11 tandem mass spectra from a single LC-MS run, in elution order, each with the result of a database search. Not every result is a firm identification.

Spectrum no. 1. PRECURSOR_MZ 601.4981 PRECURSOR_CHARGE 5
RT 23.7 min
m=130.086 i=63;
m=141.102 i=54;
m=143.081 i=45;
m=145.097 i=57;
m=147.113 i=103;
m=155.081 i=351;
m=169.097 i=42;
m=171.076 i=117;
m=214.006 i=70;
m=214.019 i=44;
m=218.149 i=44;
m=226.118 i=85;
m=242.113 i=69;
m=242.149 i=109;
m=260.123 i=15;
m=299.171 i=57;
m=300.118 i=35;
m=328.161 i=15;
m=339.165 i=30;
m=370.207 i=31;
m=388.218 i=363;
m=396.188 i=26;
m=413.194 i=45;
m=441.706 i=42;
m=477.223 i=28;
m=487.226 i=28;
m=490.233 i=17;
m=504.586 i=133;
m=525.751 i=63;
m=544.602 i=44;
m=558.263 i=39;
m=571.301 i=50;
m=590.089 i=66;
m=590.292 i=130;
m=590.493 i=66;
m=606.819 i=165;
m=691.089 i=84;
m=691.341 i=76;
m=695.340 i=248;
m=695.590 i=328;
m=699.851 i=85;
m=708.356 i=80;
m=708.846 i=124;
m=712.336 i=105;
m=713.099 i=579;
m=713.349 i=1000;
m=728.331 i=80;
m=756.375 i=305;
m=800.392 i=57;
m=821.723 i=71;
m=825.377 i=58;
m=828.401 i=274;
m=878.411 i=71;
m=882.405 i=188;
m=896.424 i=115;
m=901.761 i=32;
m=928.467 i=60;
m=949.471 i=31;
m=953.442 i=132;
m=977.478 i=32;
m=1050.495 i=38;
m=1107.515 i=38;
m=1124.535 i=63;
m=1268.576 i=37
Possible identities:
1) GPAGERGSP[Oxidation]GPAGP[Oxidation]KGSP[Oxidation]GEAGRP[Oxidation]GEAGLP[Oxidation]GAK (prob. 65%)
2) something unlisted (prob. 35%)
Precursor neutral mass: 3002.454 Da
Labelled peaks: y1 at 147.113; y2 at 218.149; y4 at 388.218; y10 at 928.467; y12²⁺ at 571.301; y13²⁺ at 606.819; y15²⁺ at 699.851; y16²⁺ at 756.375; y16³⁺ at 504.586; y18²⁺ at 828.401; y21²⁺ at 977.478; y32⁵⁺ at 590.089; b2 at 155.081; b3 at 226.118; b8 at 712.336; b9 at 825.377; b9²⁺ at 413.194; b10 at 882.405; b10²⁺ at 441.706; b11²⁺ at 490.233; b12 at 1050.495; b12²⁺ at 525.751; b13 at 1107.515; y1-NH3 at 130.086; y4-H2O at 370.207; y15-NH3²⁺ at 691.341; int(PA-CO) at 141.102; int(P[Oxidation]G-CO) at 143.081; int(PA) at 169.097; int(P[Oxidation]G) at 171.076; int(AGP[Oxidation]) at 242.113; int(P[Oxidation]K) at 242.149; int(GP[Oxidation]K) at 299.171; int(P[Oxidation]GE) at 300.118; int(P[Oxidation]GPA) at 339.165; int(P[Oxidation]GPAG) at 396.188; y32⁵⁺ isotope at 590.292; y32⁵⁺ 2nd isotope at 590.493

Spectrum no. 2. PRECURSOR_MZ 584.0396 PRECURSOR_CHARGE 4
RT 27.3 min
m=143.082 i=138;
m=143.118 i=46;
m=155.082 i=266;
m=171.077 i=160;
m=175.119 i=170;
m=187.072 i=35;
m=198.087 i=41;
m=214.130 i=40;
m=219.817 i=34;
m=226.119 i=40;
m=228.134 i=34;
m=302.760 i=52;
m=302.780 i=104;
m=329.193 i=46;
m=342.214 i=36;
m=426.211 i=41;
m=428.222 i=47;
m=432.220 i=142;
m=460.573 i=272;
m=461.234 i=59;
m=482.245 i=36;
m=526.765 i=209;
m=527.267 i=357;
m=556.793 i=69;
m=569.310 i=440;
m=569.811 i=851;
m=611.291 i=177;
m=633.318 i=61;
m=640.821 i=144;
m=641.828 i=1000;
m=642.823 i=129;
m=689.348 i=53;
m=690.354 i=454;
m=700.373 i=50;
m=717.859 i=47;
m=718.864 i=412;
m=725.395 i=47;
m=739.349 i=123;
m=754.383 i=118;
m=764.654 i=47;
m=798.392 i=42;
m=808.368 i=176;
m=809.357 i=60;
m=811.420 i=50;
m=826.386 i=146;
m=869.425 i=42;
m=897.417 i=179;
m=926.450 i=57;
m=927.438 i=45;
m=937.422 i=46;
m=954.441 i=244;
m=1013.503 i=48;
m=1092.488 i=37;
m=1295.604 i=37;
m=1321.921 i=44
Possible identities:
1) RGPNGEAGSAGPP[Oxidation]GPP[Oxidation]GLRGSP[Oxidation]GSR (prob. 35%)
2) something unlisted (prob. 65%)
Precursor neutral mass: 2332.129 Da
Labelled peaks: y1 at 175.119; y4 at 432.220; y11²⁺ at 556.793; y13²⁺ at 641.828; y13³⁺ at 428.222; y14²⁺ at 690.354; y14³⁺ at 460.573; y15²⁺ at 718.864; y16²⁺ at 754.383; y20²⁺ at 926.450; b2 at 214.130; b5 at 482.245; b6 at 611.291; b8 at 739.349; b9 at 826.386; b10 at 897.417; b11 at 954.441; y13-NH3²⁺ at 633.318; b9-H2O at 808.368; b9-NH3 at 809.357; b11-NH3 at 937.422; a10 at 869.425; int(P[Oxidation]G-CO) at 143.082; int(GP) at 155.082; int(P[Oxidation]G) at 171.077; int(GE) at 187.072; int(AGP) at 226.119

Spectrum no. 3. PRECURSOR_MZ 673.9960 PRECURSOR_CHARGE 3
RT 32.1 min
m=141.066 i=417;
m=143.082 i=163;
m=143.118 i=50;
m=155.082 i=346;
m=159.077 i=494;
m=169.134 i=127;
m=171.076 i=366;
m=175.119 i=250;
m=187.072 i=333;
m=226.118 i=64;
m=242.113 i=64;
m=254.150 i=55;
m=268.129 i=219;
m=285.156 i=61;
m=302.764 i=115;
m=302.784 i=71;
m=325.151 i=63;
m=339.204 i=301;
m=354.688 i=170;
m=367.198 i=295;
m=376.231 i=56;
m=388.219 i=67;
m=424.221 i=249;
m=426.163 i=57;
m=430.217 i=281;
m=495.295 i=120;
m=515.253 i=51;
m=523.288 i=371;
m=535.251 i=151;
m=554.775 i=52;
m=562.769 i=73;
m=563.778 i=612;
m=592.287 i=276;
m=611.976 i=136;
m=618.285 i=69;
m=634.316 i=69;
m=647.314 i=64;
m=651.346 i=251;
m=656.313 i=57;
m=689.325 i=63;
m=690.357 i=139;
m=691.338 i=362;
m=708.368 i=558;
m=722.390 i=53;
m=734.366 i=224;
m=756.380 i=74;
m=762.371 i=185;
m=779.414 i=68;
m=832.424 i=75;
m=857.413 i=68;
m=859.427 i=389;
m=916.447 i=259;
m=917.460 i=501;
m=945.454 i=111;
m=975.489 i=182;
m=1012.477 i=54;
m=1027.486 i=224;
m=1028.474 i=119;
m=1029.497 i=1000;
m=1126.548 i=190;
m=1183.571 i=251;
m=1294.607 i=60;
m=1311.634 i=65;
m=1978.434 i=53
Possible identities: none found
Precursor neutral mass: 2018.966 Da

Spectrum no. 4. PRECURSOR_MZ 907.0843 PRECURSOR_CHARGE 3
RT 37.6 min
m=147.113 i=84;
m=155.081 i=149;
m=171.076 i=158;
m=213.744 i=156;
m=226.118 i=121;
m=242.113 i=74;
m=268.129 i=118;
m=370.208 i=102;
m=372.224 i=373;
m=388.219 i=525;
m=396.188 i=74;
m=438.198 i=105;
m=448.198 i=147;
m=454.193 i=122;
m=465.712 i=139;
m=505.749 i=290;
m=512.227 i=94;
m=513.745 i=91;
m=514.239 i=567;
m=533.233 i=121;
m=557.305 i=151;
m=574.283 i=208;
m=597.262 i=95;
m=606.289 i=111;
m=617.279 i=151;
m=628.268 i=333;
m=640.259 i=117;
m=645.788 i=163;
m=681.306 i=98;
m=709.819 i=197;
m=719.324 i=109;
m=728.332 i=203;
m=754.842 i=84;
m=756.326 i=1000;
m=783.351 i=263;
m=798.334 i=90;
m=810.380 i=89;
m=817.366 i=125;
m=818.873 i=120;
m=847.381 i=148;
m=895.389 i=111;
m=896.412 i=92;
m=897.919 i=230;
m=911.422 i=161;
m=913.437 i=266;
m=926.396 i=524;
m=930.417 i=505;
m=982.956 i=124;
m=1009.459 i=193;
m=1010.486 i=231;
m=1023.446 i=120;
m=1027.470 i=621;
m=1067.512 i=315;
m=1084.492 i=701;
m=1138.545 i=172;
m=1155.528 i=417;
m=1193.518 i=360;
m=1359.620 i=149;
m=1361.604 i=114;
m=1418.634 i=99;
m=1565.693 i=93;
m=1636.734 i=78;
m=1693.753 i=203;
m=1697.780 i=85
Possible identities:
1) GAP[Oxidation]GDRGEP[Oxidation]GPP[Oxidation]GPAGFAGP[Oxidation]P[Oxidation]GADGQPGAK (prob. 50%)
2) GAP[Oxidation]GDRGEP[Oxidation]GPP[Oxidation]GPAGFAGP[Oxidation]PGADGQP[Oxidation]GAK (prob. 10%)
3) GAP[Oxidation]GDRGEP[Oxidation]GPP[Oxidation]GPAGFAGPP[Oxidation]GADGQP[Oxidation]GAK (prob. 5%)
4) something unlisted (prob. 35%)
The fragments leave the site open.
Precursor neutral mass: 2718.231 Da
Labelled peaks (first sequence): y1 at 147.113; y4 at 372.224; y6 at 557.305; y10 at 913.437; y11²⁺ at 513.745; b3 at 242.113; b8 at 756.326; b10 at 926.396; b11 at 1023.446; b11²⁺ at 512.227; b13 at 1193.518; b13²⁺ at 597.262; b14²⁺ at 645.788; b15 at 1361.604; b15²⁺ at 681.306; b16 at 1418.634; b16²⁺ at 709.819; b17 at 1565.693; b17²⁺ at 783.351; b18 at 1636.734; b18²⁺ at 818.873; b19 at 1693.753; b19²⁺ at 847.381; y10-NH3 at 896.412; y11-NH3 at 1009.459; b20-NH3²⁺ at 895.389; a8 at 728.332; int(GPA) at 226.118; int(P[Oxidation]GP) at 268.129; int(P[Oxidation]GPAG) at 396.188; int(P[Oxidation]GPP[Oxidation]G) at 438.198; int(P[Oxidation]GDRGE) at 628.268

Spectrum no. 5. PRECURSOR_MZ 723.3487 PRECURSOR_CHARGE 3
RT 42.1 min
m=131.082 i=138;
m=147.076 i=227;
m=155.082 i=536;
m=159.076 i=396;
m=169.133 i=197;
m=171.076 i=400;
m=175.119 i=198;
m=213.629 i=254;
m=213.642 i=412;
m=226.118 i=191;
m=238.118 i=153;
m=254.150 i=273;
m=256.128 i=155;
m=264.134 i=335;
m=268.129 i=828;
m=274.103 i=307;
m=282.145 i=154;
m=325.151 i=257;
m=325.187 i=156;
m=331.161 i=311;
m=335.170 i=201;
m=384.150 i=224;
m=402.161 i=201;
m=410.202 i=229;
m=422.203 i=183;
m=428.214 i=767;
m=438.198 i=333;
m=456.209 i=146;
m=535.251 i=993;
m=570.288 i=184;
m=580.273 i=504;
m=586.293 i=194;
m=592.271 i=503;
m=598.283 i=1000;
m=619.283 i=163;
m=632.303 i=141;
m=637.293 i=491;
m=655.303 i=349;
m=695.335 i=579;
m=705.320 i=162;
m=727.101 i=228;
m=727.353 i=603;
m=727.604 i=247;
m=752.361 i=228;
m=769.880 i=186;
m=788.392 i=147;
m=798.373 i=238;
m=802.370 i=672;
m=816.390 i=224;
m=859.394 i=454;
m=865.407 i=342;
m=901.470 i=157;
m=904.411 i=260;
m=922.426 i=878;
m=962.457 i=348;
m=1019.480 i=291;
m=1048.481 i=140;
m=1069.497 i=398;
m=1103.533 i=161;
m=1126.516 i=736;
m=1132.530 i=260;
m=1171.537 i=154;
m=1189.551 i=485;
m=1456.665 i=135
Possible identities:
1) GPPGEPGPPGPMGPPGEKGEP[Oxidation]GR with an M+1 precursor (prob. 15%)
2) GPPGEPGPP[Oxidation]GPMGPPGEKGEPGR with an M+1 precursor (prob. 10%)
3) GPPGEPGPPGPMGPP[Oxidation]GEKGEPGR with an M+1 precursor (prob. 10%)
4) something unlisted (prob. 65%)
The fragments leave the site open.
Precursor neutral mass: 2167.024 Da (M+1 peak)
Labelled peaks (first sequence): y1 at 175.119; y7 at 788.392; b2 at 155.082; b5 at 438.198; b6 at 535.251; b7 at 592.271; a5 at 410.202

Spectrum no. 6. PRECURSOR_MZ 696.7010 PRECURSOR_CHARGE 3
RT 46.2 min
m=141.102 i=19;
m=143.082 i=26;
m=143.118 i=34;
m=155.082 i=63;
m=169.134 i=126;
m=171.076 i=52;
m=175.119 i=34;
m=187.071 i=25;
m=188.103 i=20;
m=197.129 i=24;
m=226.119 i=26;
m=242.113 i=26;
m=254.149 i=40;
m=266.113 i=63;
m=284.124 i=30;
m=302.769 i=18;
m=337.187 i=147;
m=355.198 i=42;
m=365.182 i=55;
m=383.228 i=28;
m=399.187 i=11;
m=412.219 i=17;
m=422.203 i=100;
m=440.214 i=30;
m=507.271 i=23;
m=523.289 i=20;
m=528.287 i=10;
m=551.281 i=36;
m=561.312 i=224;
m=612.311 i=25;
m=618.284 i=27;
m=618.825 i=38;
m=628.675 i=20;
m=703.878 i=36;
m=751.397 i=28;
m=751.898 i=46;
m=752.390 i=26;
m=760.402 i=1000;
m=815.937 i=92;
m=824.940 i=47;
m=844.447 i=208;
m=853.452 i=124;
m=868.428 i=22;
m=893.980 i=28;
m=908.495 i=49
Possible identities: unknown
Precursor neutral mass: 2087.081 Da

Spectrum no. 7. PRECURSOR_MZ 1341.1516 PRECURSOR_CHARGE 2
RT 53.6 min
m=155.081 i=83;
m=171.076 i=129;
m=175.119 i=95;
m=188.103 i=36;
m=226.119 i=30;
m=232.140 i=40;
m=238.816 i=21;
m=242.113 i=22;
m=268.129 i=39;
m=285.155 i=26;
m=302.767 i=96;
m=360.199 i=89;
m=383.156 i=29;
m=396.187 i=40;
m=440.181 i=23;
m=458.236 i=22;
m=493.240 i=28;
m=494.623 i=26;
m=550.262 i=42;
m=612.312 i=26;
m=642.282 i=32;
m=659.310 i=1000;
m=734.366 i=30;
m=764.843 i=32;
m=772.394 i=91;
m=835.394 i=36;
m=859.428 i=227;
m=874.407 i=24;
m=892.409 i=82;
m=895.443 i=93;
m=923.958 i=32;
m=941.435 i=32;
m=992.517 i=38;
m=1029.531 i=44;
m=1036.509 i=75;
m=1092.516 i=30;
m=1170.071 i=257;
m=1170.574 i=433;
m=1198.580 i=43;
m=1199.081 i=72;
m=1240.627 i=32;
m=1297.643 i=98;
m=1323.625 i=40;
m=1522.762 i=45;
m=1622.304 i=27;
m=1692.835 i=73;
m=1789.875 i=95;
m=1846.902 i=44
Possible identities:
1) GDIGPP[Oxidation]GPQGPP[Oxidation]GPQGPNGLSIP[Oxidation]GEQGR (prob. 70%)
2) GDIGP[Oxidation]PGPQGPP[Oxidation]GPQGPNGLSIP[Oxidation]GEQGR (prob. 5%)
3) something unlisted (prob. 25%)
The fragments leave the site open.
Precursor neutral mass: 2680.289 Da
Labelled peaks (first sequence): y1 at 175.119; y2 at 232.140; y3 at 360.199; y6 at 659.310; y7 at 772.394; y8 at 859.428; y10 at 1029.531; y12 at 1240.627; y13 at 1297.643; y15 at 1522.762; y17 at 1692.835; y18 at 1789.875; y18²⁺ at 895.443; y19 at 1846.902; y19²⁺ at 923.958; y21²⁺ at 1036.509; y24²⁺ at 1170.071; y25²⁺ at 1198.580; b9 at 835.394; b10 at 892.409; y6-NH3 at 642.282; b3-H2O at 268.129; b10-H2O at 874.407; int(GP) at 155.081; int(P[Oxidation]G) at 171.076; int(PQ) at 226.119; int(NGL) at 285.155; int(P[Oxidation]GPQ) at 396.187; int(PP[Oxidation]GPQ) at 493.240; int(PP[Oxidation]GPQG) at 550.262; y24²⁺ isotope at 1170.574; y25²⁺ isotope at 1199.081

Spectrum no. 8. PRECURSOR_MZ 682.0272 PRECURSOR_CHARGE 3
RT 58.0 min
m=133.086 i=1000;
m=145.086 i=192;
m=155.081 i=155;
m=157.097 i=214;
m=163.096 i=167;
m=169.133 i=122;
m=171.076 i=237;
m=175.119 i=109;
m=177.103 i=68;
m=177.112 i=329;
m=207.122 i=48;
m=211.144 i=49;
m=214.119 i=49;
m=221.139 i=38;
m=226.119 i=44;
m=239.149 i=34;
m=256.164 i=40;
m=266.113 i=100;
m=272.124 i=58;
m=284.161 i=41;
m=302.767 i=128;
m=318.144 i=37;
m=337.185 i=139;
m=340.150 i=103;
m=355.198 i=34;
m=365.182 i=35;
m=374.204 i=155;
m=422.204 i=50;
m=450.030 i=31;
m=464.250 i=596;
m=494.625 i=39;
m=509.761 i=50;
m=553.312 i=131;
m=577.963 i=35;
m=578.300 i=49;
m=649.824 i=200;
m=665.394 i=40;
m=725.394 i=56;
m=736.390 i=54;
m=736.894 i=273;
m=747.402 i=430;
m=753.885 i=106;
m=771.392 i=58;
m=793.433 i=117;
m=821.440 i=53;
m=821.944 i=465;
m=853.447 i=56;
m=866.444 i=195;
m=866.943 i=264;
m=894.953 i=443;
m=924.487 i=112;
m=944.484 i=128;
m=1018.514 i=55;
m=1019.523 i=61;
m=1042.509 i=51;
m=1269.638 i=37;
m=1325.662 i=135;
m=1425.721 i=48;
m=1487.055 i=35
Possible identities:
1) GVVGPQGARGFP[Oxidation]GTP[Oxidation]GLP[Oxidation]GFK (prob. 40%)
2) something unlisted (prob. 60%)
Precursor neutral mass: 2043.060 Da
Labelled peaks: y4 at 464.250; y7 at 747.402; y7²⁺ at 374.204; y10 at 1018.514; y10²⁺ at 509.761; y15²⁺ at 753.885; y17²⁺ at 866.444; y18²⁺ at 894.953; y19²⁺ at 944.484; b2 at 157.097; b3 at 256.164; b19-H2O²⁺ at 866.943; int(P[Oxidation]GT) at 272.124; int(P[Oxidation]GL) at 284.161; int(GFP[Oxidation]) at 318.144; y10 isotope at 1019.523

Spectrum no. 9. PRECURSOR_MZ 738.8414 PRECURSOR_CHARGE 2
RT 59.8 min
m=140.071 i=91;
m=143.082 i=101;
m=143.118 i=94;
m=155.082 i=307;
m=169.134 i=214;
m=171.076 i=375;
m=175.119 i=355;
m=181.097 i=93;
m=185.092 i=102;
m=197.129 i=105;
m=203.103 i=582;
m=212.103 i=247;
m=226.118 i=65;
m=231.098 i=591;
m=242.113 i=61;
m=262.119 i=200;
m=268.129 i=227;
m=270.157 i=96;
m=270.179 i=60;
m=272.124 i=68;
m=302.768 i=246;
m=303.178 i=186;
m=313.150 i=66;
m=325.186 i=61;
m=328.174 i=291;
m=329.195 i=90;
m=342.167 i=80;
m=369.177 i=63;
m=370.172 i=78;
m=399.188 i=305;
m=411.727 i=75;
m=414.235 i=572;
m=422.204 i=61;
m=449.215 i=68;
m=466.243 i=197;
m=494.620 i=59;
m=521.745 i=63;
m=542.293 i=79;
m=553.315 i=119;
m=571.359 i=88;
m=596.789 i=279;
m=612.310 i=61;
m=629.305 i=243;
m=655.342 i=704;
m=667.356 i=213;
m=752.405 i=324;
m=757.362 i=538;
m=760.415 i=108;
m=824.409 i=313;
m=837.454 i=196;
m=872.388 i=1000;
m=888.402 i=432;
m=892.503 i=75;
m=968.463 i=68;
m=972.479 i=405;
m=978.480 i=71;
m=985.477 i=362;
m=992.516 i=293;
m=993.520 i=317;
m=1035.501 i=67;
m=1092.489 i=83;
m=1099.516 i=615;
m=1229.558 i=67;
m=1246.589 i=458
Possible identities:
1) TEFNLN[Deamidated]QYYQR (prob. 95%)
Error: +0.1 ppm
Protein's organism: Homo sapiens
Precursor neutral mass: 1475.668 Da
Order not shown by the fragments: T1-E2
Labelled peaks: y1 at 175.119; y2 at 303.178; y3 at 466.243; y4 at 629.305; y5 at 757.362; y6 at 872.388; y7 at 985.477; y8 at 1099.516; y9 at 1246.589; b2 at 231.098; y3-NH3 at 449.215; y9-NH3 at 1229.558; a2 at 203.103

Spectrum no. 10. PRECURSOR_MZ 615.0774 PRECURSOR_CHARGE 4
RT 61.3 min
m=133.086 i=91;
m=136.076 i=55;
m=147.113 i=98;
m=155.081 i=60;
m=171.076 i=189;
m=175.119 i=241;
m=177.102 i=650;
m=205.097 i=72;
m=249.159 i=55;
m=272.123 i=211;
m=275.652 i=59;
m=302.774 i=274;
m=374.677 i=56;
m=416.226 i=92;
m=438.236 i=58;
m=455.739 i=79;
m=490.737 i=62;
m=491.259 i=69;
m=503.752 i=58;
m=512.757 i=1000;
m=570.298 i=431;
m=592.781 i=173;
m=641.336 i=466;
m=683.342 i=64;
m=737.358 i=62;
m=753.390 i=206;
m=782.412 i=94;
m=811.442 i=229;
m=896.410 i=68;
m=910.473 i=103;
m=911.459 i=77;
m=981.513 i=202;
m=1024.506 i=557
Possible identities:
1) GERGLP[Oxidation]GVAGAVGEP[Oxidation]GPLGIAGPP[Oxidation]GAR (prob. 35%)
2) something unlisted (prob. 65%)
Precursor neutral mass: 2456.280 Da
Labelled peaks: y1 at 175.119; y4 at 416.226; y6 at 570.298; y7 at 641.336; y9 at 811.442; b7 at 683.342; b8 at 782.412; b10 at 910.473; b10²⁺ at 455.739; b11 at 981.513; b11²⁺ at 491.259; int(P[Oxidation]GPLG) at 438.236

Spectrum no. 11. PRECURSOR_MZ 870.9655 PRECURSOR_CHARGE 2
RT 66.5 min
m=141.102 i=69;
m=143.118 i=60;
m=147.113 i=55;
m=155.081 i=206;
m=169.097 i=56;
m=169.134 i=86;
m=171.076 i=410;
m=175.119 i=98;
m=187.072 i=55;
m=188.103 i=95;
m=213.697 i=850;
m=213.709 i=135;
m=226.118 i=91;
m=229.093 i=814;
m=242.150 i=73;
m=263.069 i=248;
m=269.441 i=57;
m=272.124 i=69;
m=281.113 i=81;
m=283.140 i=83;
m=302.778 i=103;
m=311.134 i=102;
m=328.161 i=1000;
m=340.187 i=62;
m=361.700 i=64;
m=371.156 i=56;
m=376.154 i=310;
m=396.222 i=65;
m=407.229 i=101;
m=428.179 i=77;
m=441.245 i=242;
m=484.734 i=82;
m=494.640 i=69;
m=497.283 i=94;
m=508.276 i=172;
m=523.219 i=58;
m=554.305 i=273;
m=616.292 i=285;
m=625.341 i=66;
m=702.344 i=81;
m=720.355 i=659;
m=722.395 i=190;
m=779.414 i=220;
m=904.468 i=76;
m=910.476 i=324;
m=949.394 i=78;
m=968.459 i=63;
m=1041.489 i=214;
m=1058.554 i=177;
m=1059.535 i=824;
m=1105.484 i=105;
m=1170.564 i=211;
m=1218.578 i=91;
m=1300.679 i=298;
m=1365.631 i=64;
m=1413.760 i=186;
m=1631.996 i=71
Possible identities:
1) NNVILQPLQ[Deamidated]PDTPYK (prob. 95%)
Error: +4.0 ppm
Protein's organism: Homo sapiens
Precursor neutral mass: 1739.916 Da
Order not shown by the fragments: L5-Q6, P7-Q9, P10-D11, P13-Y14
Labelled peaks: y1 at 147.113; y3 at 407.229; y4 at 508.276; y6 at 720.355; y9 at 1059.535; y11 at 1300.679; y12 at 1413.760; b2 at 229.093; b3 at 328.161; b4 at 441.245; y6-H2O at 702.344; y10-NH3 at 1170.564; b3-NH3 at 311.134; int(QP) at 226.118; int(LQ) at 242.150; int(PLQ[Deamidated]) at 340.187

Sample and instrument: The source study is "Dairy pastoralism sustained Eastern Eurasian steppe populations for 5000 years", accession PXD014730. Taxon: Homo sapiens. Ancient dental calculus from individuals at archaeological sites in the Eastern Eurasian steppe was analysed by shotgun proteomics to detect dietary milk proteins. The aim was to date the onset of ruminant and horse dairying across about 5000 years. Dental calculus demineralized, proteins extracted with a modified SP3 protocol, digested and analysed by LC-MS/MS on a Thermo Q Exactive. Sample conditions: material: dental calculus; extract: demineralized, SP3 protein extraction. The proteins had been digested by trypsin. Recorded on Q Exactive.